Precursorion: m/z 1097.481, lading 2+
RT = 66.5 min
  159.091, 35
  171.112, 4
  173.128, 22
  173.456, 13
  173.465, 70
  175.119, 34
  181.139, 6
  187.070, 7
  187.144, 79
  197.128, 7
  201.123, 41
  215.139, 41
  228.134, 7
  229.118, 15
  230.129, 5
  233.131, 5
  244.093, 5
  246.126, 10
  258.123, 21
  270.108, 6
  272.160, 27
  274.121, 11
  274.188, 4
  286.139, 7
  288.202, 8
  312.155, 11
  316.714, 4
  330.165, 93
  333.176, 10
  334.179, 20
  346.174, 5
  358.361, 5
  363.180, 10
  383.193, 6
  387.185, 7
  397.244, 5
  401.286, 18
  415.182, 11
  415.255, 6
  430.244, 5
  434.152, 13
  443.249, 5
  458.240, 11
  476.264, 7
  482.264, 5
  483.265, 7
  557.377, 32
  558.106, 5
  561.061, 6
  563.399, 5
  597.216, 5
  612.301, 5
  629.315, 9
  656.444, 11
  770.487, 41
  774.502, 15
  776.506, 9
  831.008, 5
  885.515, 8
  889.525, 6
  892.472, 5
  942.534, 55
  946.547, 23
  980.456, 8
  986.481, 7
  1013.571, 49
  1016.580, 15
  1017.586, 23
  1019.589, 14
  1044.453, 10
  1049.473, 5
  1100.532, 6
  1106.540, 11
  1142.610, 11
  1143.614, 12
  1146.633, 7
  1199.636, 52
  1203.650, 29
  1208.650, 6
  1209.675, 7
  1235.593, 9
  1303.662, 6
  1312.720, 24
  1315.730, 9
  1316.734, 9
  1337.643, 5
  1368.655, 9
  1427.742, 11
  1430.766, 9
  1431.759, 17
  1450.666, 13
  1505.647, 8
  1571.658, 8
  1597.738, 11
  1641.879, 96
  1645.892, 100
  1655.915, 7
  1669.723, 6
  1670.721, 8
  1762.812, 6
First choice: C[Carbamidomethyl]LC[Carbamidomethyl]YFNTETNC[Carbamidomethyl]AAILGMR
Match probability: 0.90
Other possibilities: none
Theoretical neutral mass: 2192.9475 Da
Precursor neutral mass: 2192.947 Da
Labelled peaks: y1 (175.119), a2 (246.126), b2 (274.121), y3 (363.180), b3 (434.152), y4 (476.264), b4 (597.216), y10 (1106.540), y11 (1235.593), y13 (1450.666), y14 (1597.738)

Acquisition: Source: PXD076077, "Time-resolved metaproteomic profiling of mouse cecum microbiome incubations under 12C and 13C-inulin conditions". Digested with trypsin. Run on Orbitrap Fusion, fragmented with HCD.